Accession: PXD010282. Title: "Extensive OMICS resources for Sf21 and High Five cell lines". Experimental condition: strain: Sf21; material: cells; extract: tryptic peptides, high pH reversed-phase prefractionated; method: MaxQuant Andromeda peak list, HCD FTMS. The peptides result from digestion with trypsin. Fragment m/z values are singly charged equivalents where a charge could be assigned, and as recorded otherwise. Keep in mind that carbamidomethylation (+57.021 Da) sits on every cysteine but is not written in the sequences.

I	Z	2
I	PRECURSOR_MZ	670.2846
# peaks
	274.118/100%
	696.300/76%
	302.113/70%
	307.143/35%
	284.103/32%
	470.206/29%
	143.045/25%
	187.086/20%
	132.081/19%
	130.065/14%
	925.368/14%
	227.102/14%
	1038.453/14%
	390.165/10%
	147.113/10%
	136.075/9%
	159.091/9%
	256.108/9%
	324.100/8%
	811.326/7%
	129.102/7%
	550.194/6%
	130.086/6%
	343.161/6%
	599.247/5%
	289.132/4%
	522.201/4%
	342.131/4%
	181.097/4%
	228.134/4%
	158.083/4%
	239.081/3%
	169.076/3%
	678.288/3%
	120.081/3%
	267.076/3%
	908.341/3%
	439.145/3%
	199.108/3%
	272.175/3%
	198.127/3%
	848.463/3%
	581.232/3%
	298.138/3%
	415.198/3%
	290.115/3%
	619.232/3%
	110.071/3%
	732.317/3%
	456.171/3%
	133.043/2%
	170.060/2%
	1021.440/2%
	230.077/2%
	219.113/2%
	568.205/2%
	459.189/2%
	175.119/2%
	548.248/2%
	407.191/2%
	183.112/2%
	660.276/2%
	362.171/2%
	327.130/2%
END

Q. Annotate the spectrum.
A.
y1: 147.113
y2: 307.143
y3: 470.206
y4: 599.247
y5: 696.300
y6: 811.326
y7: 925.368
y8: 1038.453
b2: 302.113
b3: 415.198
y1-H2O: 129.102
y1-NH3: 130.086
y2-H2O: 289.132
y2-NH3: 290.115
y4-H2O: 581.232
y5-H2O: 678.288
y7-NH3: 908.341
b2-H2O: 284.103
a2: 274.118
int. PE-CO: 199.108
int. PE: 227.102
int. LN: 228.134
int. ND: 230.077
int. YC: 324.100
int. NDP: 327.130
int. DPE: 342.131
int. LND: 343.161
int. PEY: 390.165
int. NDPE: 456.171
int. PEYC: 550.194
imm. C(cam): 133.043
imm. Y: 136.075
imm. W: 159.091

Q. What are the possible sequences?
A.
1. DWLNDPEYCK (99%)